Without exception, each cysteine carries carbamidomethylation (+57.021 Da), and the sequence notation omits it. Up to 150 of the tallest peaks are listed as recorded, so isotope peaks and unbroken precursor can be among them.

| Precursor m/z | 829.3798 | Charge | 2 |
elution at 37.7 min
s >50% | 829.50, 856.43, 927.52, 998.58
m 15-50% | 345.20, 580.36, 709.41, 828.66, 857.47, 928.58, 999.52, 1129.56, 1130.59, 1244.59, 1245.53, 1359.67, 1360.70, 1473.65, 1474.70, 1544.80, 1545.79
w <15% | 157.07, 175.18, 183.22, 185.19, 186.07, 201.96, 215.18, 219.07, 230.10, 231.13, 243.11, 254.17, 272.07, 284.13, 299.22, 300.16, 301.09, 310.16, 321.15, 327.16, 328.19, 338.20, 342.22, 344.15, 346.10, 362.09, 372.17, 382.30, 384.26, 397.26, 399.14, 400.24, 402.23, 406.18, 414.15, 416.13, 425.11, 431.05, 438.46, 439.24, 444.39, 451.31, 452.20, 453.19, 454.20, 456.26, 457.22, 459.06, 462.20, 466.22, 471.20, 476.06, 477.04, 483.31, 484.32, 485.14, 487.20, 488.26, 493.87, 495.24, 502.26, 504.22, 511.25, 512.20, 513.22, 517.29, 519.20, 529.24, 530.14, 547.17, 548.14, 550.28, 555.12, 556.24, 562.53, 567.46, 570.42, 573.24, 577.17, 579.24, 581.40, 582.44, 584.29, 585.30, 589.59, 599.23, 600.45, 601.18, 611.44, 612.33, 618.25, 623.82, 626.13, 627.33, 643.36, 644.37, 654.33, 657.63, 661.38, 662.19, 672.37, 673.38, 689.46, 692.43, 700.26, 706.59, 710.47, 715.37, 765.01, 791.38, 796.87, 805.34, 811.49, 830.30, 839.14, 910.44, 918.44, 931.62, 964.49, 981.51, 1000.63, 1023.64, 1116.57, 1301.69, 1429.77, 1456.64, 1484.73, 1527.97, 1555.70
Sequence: IANDDMAAFEELYR - 0.99
PTMs: none; Calculated mass: 1656.7454 Da; Cleavages seen: 13 of 13; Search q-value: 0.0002; Order taken from the database: none
What each peak is: 998.58 -> y8 | 927.52 -> y7 | 856.43 -> y6 | 1129.56 -> y9 | 1244.59 -> y10 | 999.52 -> y8 isotope | 1359.67 -> y11 | 928.58 -> y7 isotope | 1473.65 -> y12 | 857.47 -> y6 isotope | 1130.59 -> y9 isotope | 1474.70 -> y12 isotope | 709.41 -> y5 | 580.36 -> y4 | 1360.70 -> y11 isotope | 1545.79 -> y13 isotope | 1245.53 -> y10 isotope | 1544.80 -> y13 | 185.19 -> b2 | 157.07 -> y1-H2O or a2 | 338.20 -> y2 | 175.18 -> y1 | 451.31 -> y3 | 529.24 -> b5 | 511.25 -> b5-H2O | 581.40 -> y4 isotope | 1456.64 -> y12-NH3 | 643.36 -> b6-NH3 | 299.22 -> b3 | 910.44 -> y7-NH3 | 710.47 -> y5 isotope | 414.15 -> b4 | 644.37 -> b6-NH3 isotope | 452.20 -> y3 isotope | 981.51 -> y8-NH3 | 397.26 -> b4-NH3

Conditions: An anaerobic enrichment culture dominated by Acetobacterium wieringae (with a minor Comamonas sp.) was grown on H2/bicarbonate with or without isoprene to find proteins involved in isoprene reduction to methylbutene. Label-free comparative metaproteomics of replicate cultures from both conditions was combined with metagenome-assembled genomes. The sample: organism: enrichment culture (Acetobacterium wieringae and Comamonas sp.); material: cells; medium: H2/bicarbonate minimal medium; treatment: isoprene; time: 10 days. The protease here was trypsin. How were the spectra acquired? On Orbitrap Fusion Lumos, using HCD. Fragment masses are of low resolution, good to about 0.5 m/z.